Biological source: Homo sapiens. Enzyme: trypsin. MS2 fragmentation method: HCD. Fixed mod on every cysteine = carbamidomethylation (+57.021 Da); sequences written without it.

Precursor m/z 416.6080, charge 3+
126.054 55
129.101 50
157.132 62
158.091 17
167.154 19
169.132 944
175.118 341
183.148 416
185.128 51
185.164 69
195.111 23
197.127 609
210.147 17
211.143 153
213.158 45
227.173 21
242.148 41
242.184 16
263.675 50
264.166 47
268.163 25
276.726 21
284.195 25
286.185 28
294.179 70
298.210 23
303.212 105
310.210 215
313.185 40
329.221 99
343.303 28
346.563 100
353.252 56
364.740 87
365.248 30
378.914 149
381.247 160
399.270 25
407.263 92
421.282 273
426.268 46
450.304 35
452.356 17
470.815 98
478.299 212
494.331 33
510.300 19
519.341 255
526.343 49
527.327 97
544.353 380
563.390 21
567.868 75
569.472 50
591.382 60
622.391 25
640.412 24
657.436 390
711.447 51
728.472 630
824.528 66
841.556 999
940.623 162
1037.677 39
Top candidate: LPPVLAIQLKR [0.99]
Precursor error: -8.3 ppm | Backbone bonds with an ion: 9 of 10 | From protein: Ubiquitin carboxyl-terminal hydrolase 9X (USP9X, Q93008) | Residues: 1789-1799 | Organism: Homo sapiens | Measured neutral mass: 1246.802 Da | Order not fixed by the main ion series: Q8-L9
Ion assignments:
internal LA-CO	157.132
y1-NH3	158.091
internal PV-CO	169.132
y1	175.118
a2	183.148
internal LA	185.128
internal VL-CO	185.164
internal PP	195.111
internal PV	197.127
b2	211.143
internal VL	213.158
internal IQ	242.148
internal LK	242.184
y4-NH3++	264.166
internal VLA	284.195
y2-NH3	286.185
internal PPV	294.179
internal LAI	298.210
y2	303.212
internal PVL	310.210
internal AIQ	313.185
y5++	329.221
y9+++	346.563
y6++	364.740
y10+++	378.914
internal PVLA	381.247
y3-NH3	399.270
b4	407.263
y7++	421.282
internal LAIQ	426.268
y8++	470.815
internal PPVLA	478.299
internal PVLAI	494.331
y9++	519.341
y4-H2O	526.343
y4-NH3	527.327
y4	544.353
a6	563.390
y10++	567.868
b6	591.382
internal PVLAIQ	622.391
y5-NH3	640.412
y5	657.436
y6-NH3	711.447
y6	728.472
y7-NH3	824.528
y7	841.556
y8	940.623
y9	1037.677